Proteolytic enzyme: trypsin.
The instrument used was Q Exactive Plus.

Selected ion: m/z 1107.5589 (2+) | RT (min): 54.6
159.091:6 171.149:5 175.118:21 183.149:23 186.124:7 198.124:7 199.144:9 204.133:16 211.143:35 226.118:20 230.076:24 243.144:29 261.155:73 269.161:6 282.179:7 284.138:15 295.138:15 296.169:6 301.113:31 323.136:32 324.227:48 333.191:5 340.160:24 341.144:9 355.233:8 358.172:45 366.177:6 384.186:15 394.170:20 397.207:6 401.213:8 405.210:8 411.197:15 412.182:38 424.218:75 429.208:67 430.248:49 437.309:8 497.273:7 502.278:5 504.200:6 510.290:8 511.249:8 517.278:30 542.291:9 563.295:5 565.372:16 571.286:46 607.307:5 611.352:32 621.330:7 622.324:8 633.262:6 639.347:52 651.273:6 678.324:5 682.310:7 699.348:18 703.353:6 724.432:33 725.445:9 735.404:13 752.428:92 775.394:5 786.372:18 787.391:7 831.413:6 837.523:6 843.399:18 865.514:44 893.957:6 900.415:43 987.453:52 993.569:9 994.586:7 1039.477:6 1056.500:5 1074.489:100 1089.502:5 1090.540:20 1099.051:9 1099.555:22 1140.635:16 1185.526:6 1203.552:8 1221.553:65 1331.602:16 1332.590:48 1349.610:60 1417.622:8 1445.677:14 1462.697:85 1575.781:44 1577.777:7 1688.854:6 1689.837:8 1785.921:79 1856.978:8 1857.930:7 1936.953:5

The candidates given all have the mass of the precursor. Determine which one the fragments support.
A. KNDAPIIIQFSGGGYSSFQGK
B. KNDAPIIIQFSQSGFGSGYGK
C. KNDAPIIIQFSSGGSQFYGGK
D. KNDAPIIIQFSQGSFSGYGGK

Answer C: KNDAPIIIQFSSGGSQFYGGK. Compare the matched b and y ions: 18 for A, 20 for B, 24 for C and 20 for D.

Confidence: very strong, 99%
Peak labels:
  183.149 internal PI-28
  186.124 y_2-18
  204.133 y_2
  211.143 internal PI
  226.118 b_2-17
  230.076 internal ND
  243.144 b_2
  261.155 y_3
  282.179 internal API
  301.113 internal NDA
  324.227 internal PII
  340.160 b_3-18
  341.144 b_3-17
  355.233 internal IIQ
  358.172 b_3
  397.207 internal DAPI
  401.213 a_4
  411.197 b_4-18
  412.182 b_4-17
  424.218 y_4
  429.208 b_4
  437.309 internal PIII
  565.372 internal PIIIQ
  571.286 y_5
  611.352 a_6
  621.330 b_6-18
  622.324 b_6-17
  639.347 b_6
  682.310 y_6-17
  699.348 y_6
  724.432 a_7
  735.404 b_7-17
  752.428 b_7
  786.372 y_7
  837.523 a_8
  843.399 y_8
  865.514 b_8
  900.415 y_9
  987.453 y_10
  993.569 b_9
  1074.489 y_11
  1099.051 p-17^2
  1099.555 p-17^2 isotope
  1140.635 b_10
  1203.552 y_12-18
  1221.553 y_12
  1331.602 y_13-18
  1332.590 y_13-17
  1349.610 y_13
  1445.677 y_14-17
  1462.697 y_14
  1575.781 y_15
  1688.854 y_16
  1785.921 y_17
  1936.953 b_18-17